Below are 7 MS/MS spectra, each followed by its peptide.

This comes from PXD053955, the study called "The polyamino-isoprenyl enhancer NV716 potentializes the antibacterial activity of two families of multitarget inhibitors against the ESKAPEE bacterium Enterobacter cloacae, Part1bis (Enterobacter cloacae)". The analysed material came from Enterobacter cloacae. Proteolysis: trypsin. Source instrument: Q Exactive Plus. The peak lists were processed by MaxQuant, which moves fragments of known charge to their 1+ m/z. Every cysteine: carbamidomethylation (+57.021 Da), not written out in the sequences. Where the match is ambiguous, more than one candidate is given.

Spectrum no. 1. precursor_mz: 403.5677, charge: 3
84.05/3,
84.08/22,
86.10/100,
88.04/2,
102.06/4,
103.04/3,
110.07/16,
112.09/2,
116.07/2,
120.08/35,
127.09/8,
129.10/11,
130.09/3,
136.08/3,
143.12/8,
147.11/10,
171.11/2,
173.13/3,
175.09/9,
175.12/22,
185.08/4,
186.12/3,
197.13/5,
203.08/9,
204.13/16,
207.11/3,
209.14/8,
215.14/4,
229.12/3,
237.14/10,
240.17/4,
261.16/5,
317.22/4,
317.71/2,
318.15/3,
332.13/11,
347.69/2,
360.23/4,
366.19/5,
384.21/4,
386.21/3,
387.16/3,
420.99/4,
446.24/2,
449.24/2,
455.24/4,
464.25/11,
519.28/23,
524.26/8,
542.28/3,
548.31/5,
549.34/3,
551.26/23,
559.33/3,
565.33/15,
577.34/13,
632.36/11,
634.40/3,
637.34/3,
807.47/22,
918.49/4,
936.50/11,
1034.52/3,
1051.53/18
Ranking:
1. KSTFLLDSLGK - 99%
Error: +0.0 ppm
Assignments: Imm-L/I (86.10), Imm-F (120.08), y5 (519.28), Imm-K-17 (84.08), y2 (204.13), b5 (577.34), y6 (632.36), y1-18 (129.10), b4 (464.25), y1 (147.11), int LG-28 (143.12), y3 (317.22), y1-17 (130.09), a5 (549.34), b5-18 (559.33), y2-18 (186.12), int LD (229.12), int STFL (449.24), Imm-D (88.04), int LG (171.11), b4-18 (446.24)

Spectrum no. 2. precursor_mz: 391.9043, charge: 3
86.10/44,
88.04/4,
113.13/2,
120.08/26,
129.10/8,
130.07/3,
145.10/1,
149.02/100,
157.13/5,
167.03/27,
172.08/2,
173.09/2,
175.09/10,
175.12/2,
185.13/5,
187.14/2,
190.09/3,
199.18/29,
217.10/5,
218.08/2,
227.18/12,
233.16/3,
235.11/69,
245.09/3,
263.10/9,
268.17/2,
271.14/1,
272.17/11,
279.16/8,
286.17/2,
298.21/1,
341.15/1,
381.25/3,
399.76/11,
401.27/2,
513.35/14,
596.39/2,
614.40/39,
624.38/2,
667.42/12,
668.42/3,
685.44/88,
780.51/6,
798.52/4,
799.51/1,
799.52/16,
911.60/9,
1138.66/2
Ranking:
1. DFLIATLKPR - 99%
Error: -0.6 ppm
Assignments: y6 (685.44), a2 (235.11), Imm-L/I (86.10), y5 (614.40), int LI-28 (199.18), Imm-F (120.08), y4 (513.35), y6-18 (667.42), int LI (227.18), y7(2+) (399.76), y2 (272.17), b2 (263.10), y8 (911.60), y7-18 (780.51), int IA-28 (157.13), int IA (185.13), y7 (798.52), a1 (88.04), b2-18 (245.09), y6-17 (668.42), y1 (175.12), int IAT-18 (268.17), y5-18 (596.39), int AT (173.09), int IAT (286.17), int AT-28 (145.10), int LIA (298.21)

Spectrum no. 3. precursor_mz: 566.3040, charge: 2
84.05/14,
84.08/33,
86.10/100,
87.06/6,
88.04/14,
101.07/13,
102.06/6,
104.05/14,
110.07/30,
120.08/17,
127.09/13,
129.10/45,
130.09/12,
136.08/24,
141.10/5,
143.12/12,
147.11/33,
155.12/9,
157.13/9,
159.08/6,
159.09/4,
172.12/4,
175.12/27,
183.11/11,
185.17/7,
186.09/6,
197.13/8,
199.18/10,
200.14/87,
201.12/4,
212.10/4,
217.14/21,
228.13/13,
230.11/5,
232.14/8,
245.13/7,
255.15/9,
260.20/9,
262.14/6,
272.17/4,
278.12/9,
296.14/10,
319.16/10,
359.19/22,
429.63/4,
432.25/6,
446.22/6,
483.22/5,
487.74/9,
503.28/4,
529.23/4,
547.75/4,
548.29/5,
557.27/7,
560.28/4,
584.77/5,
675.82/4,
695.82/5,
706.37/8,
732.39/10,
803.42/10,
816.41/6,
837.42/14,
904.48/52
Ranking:
1. NITATQAIGDK - 99%
Error: +0.3 ppm
Assignments: Imm-L/I (86.10), a2 (200.14), y9 (904.48), y1-18 (129.10), Imm-K-17 (84.08), y1 (147.11), Imm-D (88.04), Imm-Q-17 (84.05), b2 (228.13), Imm-Q (101.07), y1-17 (130.09), y8 (803.42), y3 (319.16), y7 (732.39), y4 (432.25), y2 (262.14), a1 (87.06), y5 (503.28)

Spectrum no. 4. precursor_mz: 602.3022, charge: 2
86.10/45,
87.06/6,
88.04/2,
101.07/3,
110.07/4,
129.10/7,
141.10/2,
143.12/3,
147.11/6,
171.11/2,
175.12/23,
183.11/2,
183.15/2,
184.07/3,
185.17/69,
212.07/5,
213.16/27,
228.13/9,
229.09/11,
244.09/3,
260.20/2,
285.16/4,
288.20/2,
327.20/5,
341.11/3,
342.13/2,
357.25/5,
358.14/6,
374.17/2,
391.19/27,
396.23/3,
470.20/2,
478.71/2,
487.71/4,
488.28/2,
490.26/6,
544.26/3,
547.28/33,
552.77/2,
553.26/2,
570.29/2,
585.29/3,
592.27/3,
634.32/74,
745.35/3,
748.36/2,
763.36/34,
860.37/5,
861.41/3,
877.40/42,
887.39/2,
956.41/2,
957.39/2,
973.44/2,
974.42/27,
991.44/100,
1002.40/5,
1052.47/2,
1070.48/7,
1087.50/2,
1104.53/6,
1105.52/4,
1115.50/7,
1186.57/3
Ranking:
1. VLNNESGVSER - 99%
Error: +0.6 ppm
Assignments: y9 (991.44), y6 (634.32), a2 (185.17), Imm-L/I (86.10), y8 (877.40), y7 (763.36), y5 (547.28), b2 (213.16), y9-17 (974.42), y3 (391.19), y1 (175.12), int NN (229.09), int LN (228.13), y10 (1104.53), Imm-N (87.06), int NNE (358.14), y4 (490.26), y8-17 (860.37), b3 (327.20), y9-17(2+) (487.71), int NE (244.09), y7-18 (745.35), y10-17(2+) (544.26), b5-17 (553.26), y9-18 (973.44), y10-17 (1087.50), b5 (570.29), y3-17 (374.17), y10(2+) (552.77)

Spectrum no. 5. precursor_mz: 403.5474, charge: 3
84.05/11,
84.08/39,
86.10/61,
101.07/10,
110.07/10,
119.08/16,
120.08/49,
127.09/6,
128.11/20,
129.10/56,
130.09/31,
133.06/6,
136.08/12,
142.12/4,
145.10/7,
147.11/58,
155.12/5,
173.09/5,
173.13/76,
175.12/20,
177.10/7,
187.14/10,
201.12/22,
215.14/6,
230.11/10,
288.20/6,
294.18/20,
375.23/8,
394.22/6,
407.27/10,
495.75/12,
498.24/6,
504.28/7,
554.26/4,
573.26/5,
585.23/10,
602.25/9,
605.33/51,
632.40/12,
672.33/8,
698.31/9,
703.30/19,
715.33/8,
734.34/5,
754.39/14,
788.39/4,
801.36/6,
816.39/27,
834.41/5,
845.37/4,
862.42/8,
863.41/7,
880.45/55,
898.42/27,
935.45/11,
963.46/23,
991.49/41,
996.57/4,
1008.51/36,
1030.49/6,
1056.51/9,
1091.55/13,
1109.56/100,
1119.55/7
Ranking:
1. VTQSDRDLFK - 99%
Error: +0.6 ppm
Assignments: y9 (1109.56), a2 (173.13), Imm-L/I (86.10), y1 (147.11), y1-18 (129.10), y7 (880.45), Imm-F (120.08), y8-17 (991.49), Imm-K-17 (84.08), y8 (1008.51), y1-17 (130.09), b8-17 (898.42), b2 (201.12), y2 (294.18), y9-18 (1091.55), y8-18(2+) (495.75), Imm-Q-17 (84.05), y3 (407.27), int TQ (230.11), Imm-Q (101.07), y4-18 (504.28)

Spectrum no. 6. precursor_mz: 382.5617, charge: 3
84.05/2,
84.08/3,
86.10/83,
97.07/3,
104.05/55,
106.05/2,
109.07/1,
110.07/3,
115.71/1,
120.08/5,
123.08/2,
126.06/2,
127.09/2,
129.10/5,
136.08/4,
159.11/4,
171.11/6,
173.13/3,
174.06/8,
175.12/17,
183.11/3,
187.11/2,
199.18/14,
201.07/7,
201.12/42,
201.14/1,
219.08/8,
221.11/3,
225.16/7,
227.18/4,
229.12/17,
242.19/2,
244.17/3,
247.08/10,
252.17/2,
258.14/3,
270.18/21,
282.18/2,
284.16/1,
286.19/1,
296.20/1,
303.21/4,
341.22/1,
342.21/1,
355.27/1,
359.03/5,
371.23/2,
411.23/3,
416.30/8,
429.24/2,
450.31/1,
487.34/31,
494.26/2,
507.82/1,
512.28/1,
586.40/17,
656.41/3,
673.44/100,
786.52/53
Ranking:
1. MDIISVALKR - 99%
Error: -0.5 ppm
Assignments: y6 (673.44), Imm-L/I (86.10), Imm-M (104.05), y7 (786.52), int IS (201.12), y4 (487.34), y5 (586.40), int DI (229.12), y1 (175.12), int II-28 (199.18), b2 (247.08), y3 (416.30), a2 (219.08), int VA (171.11), y2 (303.21), int II (227.18), int SV-28 (159.11), int IS-18 (183.11), int IS-28 (173.13), y4(2+) (244.17), int SVA (258.14), Imm-K-17 (84.08), y6-17 (656.41), int SV (187.11), int DIIS (429.24), int LK (242.19), int ISVA (371.23), y9(2+) (507.82), y8(2+) (450.31), y2-17 (286.19), int DII (342.21)

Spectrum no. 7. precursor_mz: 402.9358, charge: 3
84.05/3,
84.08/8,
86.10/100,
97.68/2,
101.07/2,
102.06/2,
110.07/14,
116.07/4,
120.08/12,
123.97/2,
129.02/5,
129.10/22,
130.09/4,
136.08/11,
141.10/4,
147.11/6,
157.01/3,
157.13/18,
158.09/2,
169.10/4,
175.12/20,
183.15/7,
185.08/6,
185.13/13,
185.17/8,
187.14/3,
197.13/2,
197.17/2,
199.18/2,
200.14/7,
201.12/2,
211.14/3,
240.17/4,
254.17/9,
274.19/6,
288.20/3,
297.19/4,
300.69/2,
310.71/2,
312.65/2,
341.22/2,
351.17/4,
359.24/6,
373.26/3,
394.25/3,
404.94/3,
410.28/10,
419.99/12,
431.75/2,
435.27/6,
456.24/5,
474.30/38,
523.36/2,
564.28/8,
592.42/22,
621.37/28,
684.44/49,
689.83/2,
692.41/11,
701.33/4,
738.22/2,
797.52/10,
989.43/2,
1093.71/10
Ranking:
1. LPAKLPITVVR - 99%
Error: -0.3 ppm
Assignments: Imm-L/I (86.10), y6 (684.44), y4 (474.30), y1 (175.12), y10 (1093.71), y7 (797.52), b4 (410.28), Imm-K-17 (84.08), int AK (200.14), a2 (183.15), y2 (274.19), int PA-28 (141.10), int PA (169.10), y3 (373.26), b2 (211.14), b5 (523.36), b6(2+) (310.71), b4-17(2+) (197.13), int TV (201.12), y1-17 (158.09)